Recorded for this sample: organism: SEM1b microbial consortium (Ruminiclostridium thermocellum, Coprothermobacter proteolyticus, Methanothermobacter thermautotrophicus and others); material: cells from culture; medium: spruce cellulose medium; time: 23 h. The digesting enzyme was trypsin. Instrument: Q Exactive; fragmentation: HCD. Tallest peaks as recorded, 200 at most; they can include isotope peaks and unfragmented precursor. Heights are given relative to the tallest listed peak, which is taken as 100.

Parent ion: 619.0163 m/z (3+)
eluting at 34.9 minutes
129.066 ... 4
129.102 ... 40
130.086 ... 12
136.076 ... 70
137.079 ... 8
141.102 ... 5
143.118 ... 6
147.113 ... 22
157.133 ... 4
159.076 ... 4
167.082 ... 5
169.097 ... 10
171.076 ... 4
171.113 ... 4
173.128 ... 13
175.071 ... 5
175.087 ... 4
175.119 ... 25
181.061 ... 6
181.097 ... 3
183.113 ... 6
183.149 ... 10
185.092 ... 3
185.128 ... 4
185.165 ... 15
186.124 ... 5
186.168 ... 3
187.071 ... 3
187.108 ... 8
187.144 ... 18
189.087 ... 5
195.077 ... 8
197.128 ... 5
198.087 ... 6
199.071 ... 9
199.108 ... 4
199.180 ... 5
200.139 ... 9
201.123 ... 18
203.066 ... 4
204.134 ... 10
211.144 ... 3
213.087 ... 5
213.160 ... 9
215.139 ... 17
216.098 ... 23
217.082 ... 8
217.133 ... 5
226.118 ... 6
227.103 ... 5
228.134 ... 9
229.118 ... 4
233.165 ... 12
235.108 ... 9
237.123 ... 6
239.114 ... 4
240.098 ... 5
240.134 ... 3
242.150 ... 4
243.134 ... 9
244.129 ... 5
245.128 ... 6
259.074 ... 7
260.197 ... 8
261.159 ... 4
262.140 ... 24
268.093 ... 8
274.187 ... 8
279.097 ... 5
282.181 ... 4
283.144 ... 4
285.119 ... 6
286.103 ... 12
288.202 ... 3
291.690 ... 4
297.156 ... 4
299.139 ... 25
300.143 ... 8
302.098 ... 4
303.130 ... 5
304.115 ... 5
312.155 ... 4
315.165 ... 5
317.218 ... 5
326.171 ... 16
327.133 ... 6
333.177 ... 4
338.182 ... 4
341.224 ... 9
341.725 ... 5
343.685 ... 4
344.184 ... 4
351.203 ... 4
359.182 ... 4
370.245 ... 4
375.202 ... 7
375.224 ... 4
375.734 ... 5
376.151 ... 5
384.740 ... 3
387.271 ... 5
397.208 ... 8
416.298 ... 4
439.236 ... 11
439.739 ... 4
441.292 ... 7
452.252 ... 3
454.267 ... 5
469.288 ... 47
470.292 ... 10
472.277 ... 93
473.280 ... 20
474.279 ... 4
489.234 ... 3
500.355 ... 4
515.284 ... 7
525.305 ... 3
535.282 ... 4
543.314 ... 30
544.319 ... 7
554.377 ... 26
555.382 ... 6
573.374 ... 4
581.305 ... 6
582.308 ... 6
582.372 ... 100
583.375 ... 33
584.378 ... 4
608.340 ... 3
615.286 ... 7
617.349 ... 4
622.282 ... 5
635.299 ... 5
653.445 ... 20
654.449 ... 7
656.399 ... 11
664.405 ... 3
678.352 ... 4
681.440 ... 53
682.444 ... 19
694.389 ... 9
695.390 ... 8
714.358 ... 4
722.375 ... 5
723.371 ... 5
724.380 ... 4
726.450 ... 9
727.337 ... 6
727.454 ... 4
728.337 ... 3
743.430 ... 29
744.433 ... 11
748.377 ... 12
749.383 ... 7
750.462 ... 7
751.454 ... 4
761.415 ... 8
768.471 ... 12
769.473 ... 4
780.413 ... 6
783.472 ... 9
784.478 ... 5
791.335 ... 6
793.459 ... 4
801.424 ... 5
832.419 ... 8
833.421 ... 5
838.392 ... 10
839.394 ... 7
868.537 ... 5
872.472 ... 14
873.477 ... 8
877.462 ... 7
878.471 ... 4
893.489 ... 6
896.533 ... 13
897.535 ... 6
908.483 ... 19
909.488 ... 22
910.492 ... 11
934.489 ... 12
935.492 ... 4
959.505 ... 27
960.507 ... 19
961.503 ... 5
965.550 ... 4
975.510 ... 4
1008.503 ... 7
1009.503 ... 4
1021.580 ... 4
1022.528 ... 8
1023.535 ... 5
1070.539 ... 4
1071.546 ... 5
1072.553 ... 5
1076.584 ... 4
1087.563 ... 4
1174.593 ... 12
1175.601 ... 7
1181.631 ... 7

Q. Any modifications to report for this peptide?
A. No modifications to list.

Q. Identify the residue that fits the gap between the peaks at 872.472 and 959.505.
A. The residue matching the gap of 87.033 is serine (S), residue mass 87.032.

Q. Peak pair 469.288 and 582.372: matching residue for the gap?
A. The spacing of 113.084 matches leucine or isoleucine (L/I), whose residue mass is 113.084.

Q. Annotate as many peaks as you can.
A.
129.102 y1-H2O
130.086 y1-NH3
147.113 y1
242.150 internal AGL
244.129 y2-H2O
262.140 y2
282.181 internal LAP
285.119 internal SQS-H2O
286.103 internal SES-H2O
291.690 b6++
297.156 internal VSQ-H2O
303.130 internal SQS
304.115 internal SES
315.165 internal VSQ
326.171 internal PLD
341.224 b7++
341.725 b7++ isotope
375.224 y3
375.734 b8-H2O++
384.740 b8++
397.208 internal APLD
441.292 a5
454.267 y4-H2O
469.288 b5
470.292 b5 isotope
472.277 y4
473.280 y4 isotope
474.279 y4 2nd isotope
525.305 y5-H2O
535.282 y10-H2O++
543.314 y5
544.319 y5 isotope
554.377 a6
555.382 a6 isotope
582.372 b6
583.375 b6 isotope
584.378 b6 2nd isotope
653.445 a7
654.449 a7 isotope
656.399 y6
681.440 b7
682.444 b7 isotope
743.430 y7
744.433 y7 isotope
750.462 b8-H2O
768.471 b8
769.473 b8 isotope
868.537 a9
872.472 y8
873.477 y8 isotope
896.533 b9
897.535 b9 isotope
959.505 y9
960.507 y9 isotope
961.503 y9 2nd isotope
965.550 b10-H2O
1070.539 y10-NH3
1071.546 y10-NH3 isotope
1072.553 y10-NH3 2nd isotope
1087.563 y10
1174.593 y11
1175.601 y11 isotope
1181.631 b12-H2O

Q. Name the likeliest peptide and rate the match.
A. RAGLAIVSQSESLAPLDK
Estimated probability: 0.99

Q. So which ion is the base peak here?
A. m/z 582.372 is assigned as b6, that is, the first 6 residues (RAGLAI), charge 1+.